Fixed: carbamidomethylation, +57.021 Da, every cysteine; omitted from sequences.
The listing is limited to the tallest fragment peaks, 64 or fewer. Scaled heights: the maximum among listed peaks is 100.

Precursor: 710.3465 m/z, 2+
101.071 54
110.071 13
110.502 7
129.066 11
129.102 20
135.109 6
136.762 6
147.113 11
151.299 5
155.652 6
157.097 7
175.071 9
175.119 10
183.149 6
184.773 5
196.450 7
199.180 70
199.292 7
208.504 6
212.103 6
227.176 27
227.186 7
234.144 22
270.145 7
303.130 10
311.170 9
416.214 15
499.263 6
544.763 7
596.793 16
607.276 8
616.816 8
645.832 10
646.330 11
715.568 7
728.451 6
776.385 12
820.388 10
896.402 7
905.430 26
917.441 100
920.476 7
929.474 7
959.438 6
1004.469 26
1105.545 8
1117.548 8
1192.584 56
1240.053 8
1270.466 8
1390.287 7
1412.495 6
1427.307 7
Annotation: immonium Q = 101.071 | b2 = 175.071 | y1 = 175.119 | internal PGG = 212.103 | b3 = 303.130 | internal PGGV = 311.170 | b4 = 416.214 | y7 = 607.276 | y10 = 820.388 | y11 = 917.441 | y12 = 1004.469 | y13 = 1117.548
Matches:
* SSQLSPGGVSSGSGGR | 0.90
Elemental formula: C55H94N20O24
Precursor mass error: +2.4 ppm
Matched intensity: 35%
Backbone bonds with an ion: 7 of 15
From protein: Potassium channel tetramerization domain containing 2 (KCTD2, A0A671YHF2)
Precursor neutral mass: 1418.678 Da
Residues whose order the peaks leave open: G7-V9, S10-G15
Probable second peptide in the scan: IISSIEQREESK [z=2] - y1 = 147.113 | b2 = 227.176 | y2 = 234.144 | y6 = 776.385 | y7 = 905.430 | y9 = 1105.545 | y10 = 1192.584

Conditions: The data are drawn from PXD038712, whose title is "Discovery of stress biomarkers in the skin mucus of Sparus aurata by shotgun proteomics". Source species: Sparus aurata. Conditions of this sample: material: skin mucus; treatment: hypoxia. Protease: trypsin. For these measurements the instrument was Q Exactive.